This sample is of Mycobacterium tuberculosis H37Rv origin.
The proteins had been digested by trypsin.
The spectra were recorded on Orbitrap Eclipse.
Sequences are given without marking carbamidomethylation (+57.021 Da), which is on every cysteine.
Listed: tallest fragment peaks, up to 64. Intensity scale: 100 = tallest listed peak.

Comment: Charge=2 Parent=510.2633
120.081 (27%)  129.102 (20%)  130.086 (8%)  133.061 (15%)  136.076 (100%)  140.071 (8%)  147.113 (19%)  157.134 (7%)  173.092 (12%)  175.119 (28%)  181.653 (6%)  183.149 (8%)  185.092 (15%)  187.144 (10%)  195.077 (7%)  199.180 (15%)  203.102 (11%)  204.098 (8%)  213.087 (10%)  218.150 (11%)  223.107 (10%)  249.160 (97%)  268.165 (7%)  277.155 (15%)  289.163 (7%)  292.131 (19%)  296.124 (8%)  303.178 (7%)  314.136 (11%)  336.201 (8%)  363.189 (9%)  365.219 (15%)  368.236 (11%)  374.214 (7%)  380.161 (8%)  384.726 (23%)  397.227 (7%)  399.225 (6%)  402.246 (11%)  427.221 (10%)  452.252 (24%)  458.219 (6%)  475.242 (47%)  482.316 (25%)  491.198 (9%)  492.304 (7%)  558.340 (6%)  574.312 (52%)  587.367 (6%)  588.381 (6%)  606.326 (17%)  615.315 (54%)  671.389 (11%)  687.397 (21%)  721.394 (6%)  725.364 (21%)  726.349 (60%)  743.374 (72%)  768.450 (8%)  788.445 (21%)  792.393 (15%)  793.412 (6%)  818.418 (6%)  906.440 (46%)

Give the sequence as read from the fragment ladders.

Since the precursor at m/z 510.2633 has charge 2+, its neutral mass is 1018.512 Da.

y series (read from the C-terminus; start 19.018, water plus a proton):
y1 147.113: +128.095 = K
y2 218.150: +71.037 = A
y3 365.219: +147.069 = F
y4 452.252: +87.033 = S
y5 615.315: +163.063 = Y
y6 743.374: +128.059 = Q
y7 906.440: +163.066 = Y
MH+ exceeds the last y ion by 113.08, corresponding to L/I

Peptide match LYQYSFAK; calc. mass 1018.512 Da. The ladders do not distinguish L from I.

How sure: 0.99
Identified fragments:
147.113 y1 +K
218.150 y2 +A
365.219 y3 +F
452.252 y4 +S
615.315 y5 +Y
743.374 y6 +Q
906.440 y7 +Y
277.155 b2 +LY
129.102 y1-18
130.086 y1-17
725.364 y6-18
726.349 y6-17
363.189 y6-18^2
249.160 a2
292.131 int(YQ)
120.081 Imm-F
136.076 Imm-Y